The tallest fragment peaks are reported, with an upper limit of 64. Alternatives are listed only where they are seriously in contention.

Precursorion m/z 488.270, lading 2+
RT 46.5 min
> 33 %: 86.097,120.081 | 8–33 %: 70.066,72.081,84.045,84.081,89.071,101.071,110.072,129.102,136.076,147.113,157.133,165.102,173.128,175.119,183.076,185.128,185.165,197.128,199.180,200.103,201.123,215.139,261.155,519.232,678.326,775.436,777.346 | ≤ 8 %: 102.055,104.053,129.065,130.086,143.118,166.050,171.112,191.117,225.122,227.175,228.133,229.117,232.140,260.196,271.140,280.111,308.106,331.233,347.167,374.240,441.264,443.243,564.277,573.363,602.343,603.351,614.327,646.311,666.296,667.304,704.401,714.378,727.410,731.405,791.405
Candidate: ALLNIM(ox)ER (confidence 80%)
Fragment annotation:
immonium E-H2O 84.045
immonium L/I 86.097
immonium E 102.055
immonium M 104.053
a2 157.133
y1 175.119
b2 185.128
y4 564.277
y5-CH4SO 614.327
y5 678.326
y6-CH4SO 727.410
y6 791.405
Probably mixed in: AQAMLEALK [z=2] - y1 147.113, b2 200.103, y2 260.196, b3 271.140, y3 331.233, y5 573.363, y6 704.401, y7 775.436

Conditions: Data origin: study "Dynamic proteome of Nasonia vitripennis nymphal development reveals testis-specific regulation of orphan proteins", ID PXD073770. The origin of the sample is Nasonia vitripennis. Cleaved with trypsin. The measurements were made on Q Exactive HF.